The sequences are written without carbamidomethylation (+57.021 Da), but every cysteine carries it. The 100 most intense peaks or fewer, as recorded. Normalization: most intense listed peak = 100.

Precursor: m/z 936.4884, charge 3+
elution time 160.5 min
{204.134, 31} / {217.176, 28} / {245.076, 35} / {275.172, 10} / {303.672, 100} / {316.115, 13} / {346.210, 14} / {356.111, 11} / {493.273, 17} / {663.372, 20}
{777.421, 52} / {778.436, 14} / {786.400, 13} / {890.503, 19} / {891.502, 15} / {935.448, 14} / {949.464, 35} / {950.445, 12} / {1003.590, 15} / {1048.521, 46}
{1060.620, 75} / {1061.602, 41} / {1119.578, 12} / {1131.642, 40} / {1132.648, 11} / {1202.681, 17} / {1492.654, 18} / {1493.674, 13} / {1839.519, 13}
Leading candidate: VIN[+0.9840]SGATAAYVAEDELAAGLLNGLFAAGK
Match confidence: favoured, 80%
Fragment ions: 204.134 -> y2; 245.076 -> internal ED; 275.172 -> y3; 316.115 -> internal AED; 346.210 -> y4; 493.273 -> y5; 663.372 -> y7; 777.421 -> y8; 786.400 -> b9; 890.503 -> y9; 891.502 -> y9 13C; 949.464 -> b10; 1003.590 -> y10; 1048.521 -> b11; 1060.620 -> y11; 1119.578 -> b12; 1131.642 -> y12; 1132.648 -> y12 13C; 1202.681 -> y13; 1492.654 -> b15

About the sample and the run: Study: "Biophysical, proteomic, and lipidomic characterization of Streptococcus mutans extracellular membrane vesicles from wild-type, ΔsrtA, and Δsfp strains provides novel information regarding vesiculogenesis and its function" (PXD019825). Sample origin: Streptococcus mutans serotype C. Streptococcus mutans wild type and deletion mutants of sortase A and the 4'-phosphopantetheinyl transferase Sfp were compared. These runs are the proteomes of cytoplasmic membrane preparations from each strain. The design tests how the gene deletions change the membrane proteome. Experimental condition: material: cytoplasmic membrane; medium: Terleckyj defined medium; genotype: wild type. Digest: trypsin. Acquired on Q Exactive HF.